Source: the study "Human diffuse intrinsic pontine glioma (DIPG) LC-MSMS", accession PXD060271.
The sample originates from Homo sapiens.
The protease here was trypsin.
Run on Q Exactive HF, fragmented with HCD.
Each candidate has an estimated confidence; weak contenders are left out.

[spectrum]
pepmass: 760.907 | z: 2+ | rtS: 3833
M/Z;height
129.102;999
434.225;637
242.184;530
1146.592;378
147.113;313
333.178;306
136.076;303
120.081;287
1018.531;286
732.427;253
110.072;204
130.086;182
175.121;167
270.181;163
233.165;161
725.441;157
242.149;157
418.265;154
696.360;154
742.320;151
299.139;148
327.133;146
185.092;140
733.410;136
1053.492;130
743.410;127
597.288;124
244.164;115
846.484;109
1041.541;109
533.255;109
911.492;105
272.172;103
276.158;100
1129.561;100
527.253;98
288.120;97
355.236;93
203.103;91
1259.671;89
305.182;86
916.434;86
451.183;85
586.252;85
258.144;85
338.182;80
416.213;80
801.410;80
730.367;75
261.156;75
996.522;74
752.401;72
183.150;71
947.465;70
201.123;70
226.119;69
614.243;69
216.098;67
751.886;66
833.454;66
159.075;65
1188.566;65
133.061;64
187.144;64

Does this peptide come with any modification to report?
None to report.

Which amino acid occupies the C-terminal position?
R, that is, arginine.

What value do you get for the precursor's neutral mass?
It is 1519.799 Da, since (m/z − 1.00728) × 2 gives that value.

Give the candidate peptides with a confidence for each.
LQLIHDAPEESLR [99%]

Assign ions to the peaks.
| m/z | ion |
|---|---|
| 175.121 | y1+ |
| 730.367 | y6+ |
| 801.410 | y7+ |
| 916.434 | y8+ |
| 1053.492 | y9+ |
| 527.253 | y9++ |
| 242.149 | b2+ |
| 355.236 | b3+ |
| 1146.592 | b10+ |
| 1129.561 | b10-NH3+ |
| 752.401 | precursor-NH3++ |
| 110.072 | immonium H |